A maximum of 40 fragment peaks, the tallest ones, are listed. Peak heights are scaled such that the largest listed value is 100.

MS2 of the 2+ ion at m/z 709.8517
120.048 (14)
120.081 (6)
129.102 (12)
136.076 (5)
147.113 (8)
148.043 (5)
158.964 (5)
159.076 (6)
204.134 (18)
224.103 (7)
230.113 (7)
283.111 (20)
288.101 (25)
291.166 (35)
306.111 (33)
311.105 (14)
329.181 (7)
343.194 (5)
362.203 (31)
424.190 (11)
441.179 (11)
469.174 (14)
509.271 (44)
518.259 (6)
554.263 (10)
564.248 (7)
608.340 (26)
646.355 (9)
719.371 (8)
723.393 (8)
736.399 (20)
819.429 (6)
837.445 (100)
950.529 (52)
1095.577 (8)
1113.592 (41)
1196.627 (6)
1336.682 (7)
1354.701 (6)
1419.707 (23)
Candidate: GTM[Oxidation]YLTQVFASGK (99%)
Elemental formula: C63H99N15O20S; Calculated monoisotopic mass: 1417.6912 Da; Cleavages seen: 11 of 12; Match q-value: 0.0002; Protein's organism: Candidatus Nitrosocaldus; Precursor neutral mass: 1417.689 Da
Explained peaks: y8+ at 837.445, y9+ at 950.529, y5+ at 509.271, y10+ at 1113.592, y3+ at 291.166, b3+ at 306.111, y4+ at 362.203, y6+ at 608.340, b3-H2O+ at 288.101, internal-M[Oxidation]Y-CO at 283.111, y7+ at 736.399, y2+ at 204.134, internal-M[Oxidation]Y at 311.105, b4+ at 469.174, y1-H2O+ at 129.102, internal-M[Oxidation]YL at 424.190, a4+ at 441.179, y1+ at 147.113, y7-NH3+ at 719.371, y10-H2O+ at 1095.577, internal-TQ at 230.113, b5-H2O+ at 564.248, internal-TQV at 329.181, immonium F at 120.081, b2+ at 159.076, b5-CH4SO+ at 518.259, y8-H2O+ at 819.429, y11-CH4SO+ at 1196.627, immonium Y at 136.076

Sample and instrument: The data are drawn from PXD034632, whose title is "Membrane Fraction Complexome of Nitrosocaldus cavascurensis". The biological material was derived from Candidatus Nitrosocaldus cavascurensis. Recorded for this sample: material: cell membrane fraction; medium: freshwater medium with 1 mM ammonium chloride and 1 mM pyruvate; setting: bioreactor batch culture at 68 °C, pH 7.0; extract: n-dodecyl-beta-D-maltoside solubilized membrane proteins, blue-native PAGE gel bands. Protein digestion was performed with trypsin. Instrument of acquisition: Q Exactive HF. Fragment peaks have been charge-reduced to 1+ wherever their charge could be determined.